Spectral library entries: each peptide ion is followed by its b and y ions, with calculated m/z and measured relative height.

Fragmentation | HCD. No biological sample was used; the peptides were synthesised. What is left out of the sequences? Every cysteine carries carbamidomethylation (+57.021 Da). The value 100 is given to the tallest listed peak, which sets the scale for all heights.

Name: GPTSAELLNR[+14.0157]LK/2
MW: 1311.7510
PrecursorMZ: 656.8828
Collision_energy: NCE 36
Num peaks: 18
147.113 18 y1
155.081 63 b2
256.129 34 b3
260.197 7 y2
343.161 11 b4
414.198 3 b5
430.314 9 y3
485.806 2 y8++
529.322 21 y9++
543.241 11 b6
544.357 41 y4
628.372 9 y11++
657.441 76 y5
770.525 85 y6
899.567 100 y7
970.604 81 y8
1057.636 86 y9
1158.684 57 y10

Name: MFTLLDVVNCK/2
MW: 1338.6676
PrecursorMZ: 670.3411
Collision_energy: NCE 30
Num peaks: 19
147.113 5 y1
279.116 76 b2
307.143 39 y2
380.164 72 b3
421.186 80 y3
424.221 2 y7++
480.763 2 y8++
493.248 10 b4
520.255 52 y4
604.821 1 y10++
606.332 2 b5
619.323 46 y5
721.359 3 b6
734.350 100 y6
820.427 1 b7
847.434 99 y7
960.518 41 y8
1061.566 73 y9
1208.634 11 y10

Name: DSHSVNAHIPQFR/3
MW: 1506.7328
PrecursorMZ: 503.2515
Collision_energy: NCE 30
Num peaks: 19
175.119 2 y1
274.153 9 y4++
322.187 1 y2
340.125 3 b3
399.224 3 y6++
424.686 48 b8++
427.157 2 b4
434.743 1 y7++
481.228 11 b9++
526.226 1 b5
541.299 2 y9++
547.299 100 y4
584.815 12 y10++
640.269 2 b6
653.344 3 y11++
660.383 13 y5
711.306 20 b7
797.442 2 y6
848.365 8 b8

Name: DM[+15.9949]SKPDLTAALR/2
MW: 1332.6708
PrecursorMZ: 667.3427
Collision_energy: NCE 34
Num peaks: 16
175.119 12 y1
263.070 27 b2
288.203 2 y2
350.102 10 b3
359.240 2 y3
428.748 6 y8++
430.277 3 y4
492.795 8 y9++
531.325 6 y5
536.311 3 y10++
609.829 5 y11++
644.409 19 y6
759.436 5 y7
856.489 100 y8
984.584 3 y9
1071.616 6 y10

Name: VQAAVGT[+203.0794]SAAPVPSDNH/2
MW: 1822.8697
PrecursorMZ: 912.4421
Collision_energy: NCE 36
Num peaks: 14
156.077 4 y1
228.134 22 b2
270.120 7 y2
299.171 25 b3
370.208 19 b4
385.147 3 y3
469.277 3 b5
472.179 3 y4
569.231 100 y5
668.300 3 y6
765.353 34 y7
836.390 13 y8
907.427 4 y9
994.459 5 y10

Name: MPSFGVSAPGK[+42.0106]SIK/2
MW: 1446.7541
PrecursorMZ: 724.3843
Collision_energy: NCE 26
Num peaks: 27
147.113 5 y1
229.101 14 b2
260.197 3 y2
316.133 20 b3
347.229 8 y3
463.201 11 b4
517.334 1 y4
520.222 8 b5
566.822 3 y11++
574.356 3 y5
594.790 1 b12++
610.338 3 y12++
619.291 22 b6
658.864 92 y13++
671.409 68 y6
706.323 6 b7
742.446 29 y7
777.360 12 b8
829.478 100 y8
928.546 22 y9
985.568 75 y10
1101.540 3 b11
1132.636 26 y11
1188.572 2 b12
1219.668 37 y12
1301.656 2 b13
1316.721 8 y13

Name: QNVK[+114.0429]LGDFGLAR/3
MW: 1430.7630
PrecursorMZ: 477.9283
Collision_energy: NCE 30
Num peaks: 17
175.119 9 y1
243.109 8 b2
246.156 16 y2
282.169 11 y5++
292.661 2 b4++
339.682 1 y6++
342.177 6 b3
359.240 16 y3
416.262 100 y4
545.804 7 y9++
563.330 58 y5
584.315 3 b4
595.338 4 y10++
678.357 24 y6
735.378 64 y7
754.421 2 b6
848.462 21 y8

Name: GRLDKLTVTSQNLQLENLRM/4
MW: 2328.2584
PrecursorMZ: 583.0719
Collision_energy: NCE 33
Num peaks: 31
150.058 6 y1
214.130 2 b2
306.159 8 y2
342.214 3 b6++
388.210 2 y6++
392.737 3 b7++
419.243 8 y3
438.577 3 b12+++
442.241 7 b4
452.239 1 y7++
476.272 5 b13+++
492.795 8 b9++
508.781 1 y8++
533.286 40 y4
536.311 14 b10++
570.336 6 b5
600.341 41 b11++
657.362 100 b12++
662.329 70 y5
675.376 3 b18+++
683.420 5 b6
713.904 25 b13++
727.410 2 b19+++
775.413 95 y6
777.934 12 b14++
784.468 4 b7
883.536 6 b8
903.472 43 y7
984.584 4 b9
1016.556 2 y8
1199.674 2 b11

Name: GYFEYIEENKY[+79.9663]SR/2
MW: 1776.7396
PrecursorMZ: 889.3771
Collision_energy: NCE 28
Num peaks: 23
175.119 9 y1
221.092 20 b2
262.151 4 y2
368.160 42 b3
497.203 45 b4
505.181 17 y3
559.748 19 y8++
633.276 22 y4
641.279 68 y9++
660.266 25 b5
705.800 39 y10++
747.319 40 y5
773.350 14 b6
779.335 100 y11++
860.866 11 y12++
876.361 38 y6
902.393 3 b7
1005.404 80 y7
1031.436 4 b8
1118.488 86 y8
1281.551 65 y9
1410.594 26 y10
1557.662 9 y11

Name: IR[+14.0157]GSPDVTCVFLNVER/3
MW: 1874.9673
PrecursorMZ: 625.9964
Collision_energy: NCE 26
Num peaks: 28
175.119 6 y1
304.162 8 y2
320.674 4 b6++
370.208 16 b7++
389.216 8 y6++
403.230 8 y3
420.732 20 b8++
428.262 2 b4
438.751 3 y7++
500.748 16 b9++
517.273 42 y4
518.766 8 y8++
550.282 13 b10++
569.290 5 y9++
623.816 8 b11++
630.357 47 y5
640.341 32 b6
680.358 2 b12++
739.410 34 b7
777.425 100 y6
786.914 3 b14++
840.457 22 b8
876.494 40 y7
1000.488 16 b9
1036.524 25 y8
1099.556 13 b10
1137.572 6 y9
1246.625 2 b11

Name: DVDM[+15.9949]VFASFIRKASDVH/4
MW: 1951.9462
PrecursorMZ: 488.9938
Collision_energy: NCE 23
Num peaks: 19
156.077 3 y1
215.103 13 b2
255.145 5 y2
330.130 1 b3
387.212 2 y10+++
410.891 2 y11+++
459.914 4 y12+++
463.264 2 y8++
477.165 3 b4
492.937 3 y13+++
536.799 3 y9++
541.949 6 y14+++
576.233 5 b5
580.291 100 y15+++
613.314 1 y16+++
615.833 18 y11++
689.367 14 y12++
723.302 1 b6
738.902 11 y13++

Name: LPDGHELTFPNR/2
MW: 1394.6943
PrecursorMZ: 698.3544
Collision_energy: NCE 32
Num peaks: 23
175.119 11 y1
211.144 5 b2
289.162 2 y2
326.171 4 b3
383.193 3 b4
386.215 28 y3
507.262 14 y8++
520.251 10 b5
533.283 20 y4
535.773 20 y9++
593.286 15 y10++
634.331 33 y5
641.812 100 y11++
649.294 16 b6
747.415 38 y6
762.378 5 b7
863.426 3 b8
876.457 44 y7
1010.494 4 b9
1013.516 8 y8
1070.538 15 y9
1185.565 22 y10
1282.617 6 y11

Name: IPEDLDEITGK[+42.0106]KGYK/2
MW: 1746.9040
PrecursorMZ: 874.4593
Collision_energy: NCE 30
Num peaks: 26
147.113 4 y1
211.144 6 b2
310.176 2 y2
340.187 1 b3
367.198 9 y3
455.214 12 b4
495.293 7 y4
568.298 3 b5
647.356 2 y11++
683.325 6 b6
704.870 8 y12++
722.420 12 y6
769.391 5 y13++
801.406 1 b14++
812.367 9 b7
817.917 100 y14++
823.467 19 y7
925.451 2 b8
936.551 9 y8
1065.594 13 y9
1180.621 14 y10
1253.626 2 b11
1293.705 5 y11
1408.732 4 y12
1537.774 8 y13
1634.827 2 y14

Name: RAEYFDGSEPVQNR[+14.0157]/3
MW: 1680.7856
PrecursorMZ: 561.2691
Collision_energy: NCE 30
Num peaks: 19
189.135 3 y1
303.178 5 y2
314.182 44 y5++
334.164 1 b5++
357.188 7 b3
391.677 2 b6++
431.236 24 y3
520.251 22 b4
530.305 15 y4
627.357 100 y5
667.320 16 b5
756.400 6 y6
782.347 18 b6
839.368 18 b7
843.432 2 y7
900.453 2 y8
926.400 13 b8
1015.480 1 y9
1055.443 20 b9